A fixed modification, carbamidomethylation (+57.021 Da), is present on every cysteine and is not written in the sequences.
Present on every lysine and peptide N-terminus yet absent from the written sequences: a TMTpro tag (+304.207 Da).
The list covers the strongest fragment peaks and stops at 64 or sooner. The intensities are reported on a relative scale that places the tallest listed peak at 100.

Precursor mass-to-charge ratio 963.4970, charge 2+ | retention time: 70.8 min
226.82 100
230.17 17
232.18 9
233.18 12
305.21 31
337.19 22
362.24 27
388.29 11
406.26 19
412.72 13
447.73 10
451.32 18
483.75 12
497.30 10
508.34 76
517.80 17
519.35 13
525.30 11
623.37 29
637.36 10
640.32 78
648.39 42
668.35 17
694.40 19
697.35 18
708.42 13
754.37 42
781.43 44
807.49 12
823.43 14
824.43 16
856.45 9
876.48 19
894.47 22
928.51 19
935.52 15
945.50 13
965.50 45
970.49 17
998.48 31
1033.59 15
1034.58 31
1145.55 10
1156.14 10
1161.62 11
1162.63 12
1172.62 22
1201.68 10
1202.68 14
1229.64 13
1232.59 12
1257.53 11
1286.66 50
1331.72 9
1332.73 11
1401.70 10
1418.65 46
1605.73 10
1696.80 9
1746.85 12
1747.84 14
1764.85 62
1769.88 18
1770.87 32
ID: GYDGGPFFSADGK 99%
Molecular formula: C76[13C]14H130N16[15N]4O26
Share of listed intensity explained: 44%
From protein: Component of the Tol biopolymer transport system (Bd2053, Q6MLF8)
Neutral mass: 1924.979 Da
Labelled peaks: 451.32 (y1); 508.34 (y2); 623.37 (y3); 694.40 (y4); 781.43 (y5); 928.51 (y6); 1172.62 (y8); 1229.64 (y9); 1286.66 (y10); 1401.70 (y11); 362.24 (b1); 525.30 (b2); 640.32 (b3); 697.35 (b4); 754.37 (b5); 998.48 (b7); 1145.55 (b8); 1232.59 (b9); 1418.65 (b11); 497.30 (a2); 970.49 (a7); 305.21 (tag ion)

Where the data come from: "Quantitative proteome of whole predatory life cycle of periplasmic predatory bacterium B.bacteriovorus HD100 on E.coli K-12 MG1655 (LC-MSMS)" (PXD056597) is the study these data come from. Sample source (organism): Bdellovibrio bacteriovorus HD100. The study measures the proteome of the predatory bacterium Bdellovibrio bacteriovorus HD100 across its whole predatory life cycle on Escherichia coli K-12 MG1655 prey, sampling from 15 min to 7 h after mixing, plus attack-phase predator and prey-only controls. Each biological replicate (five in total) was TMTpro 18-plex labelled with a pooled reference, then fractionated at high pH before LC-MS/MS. The protease used was trypsin. The peptides were measured on Orbitrap Fusion Lumos.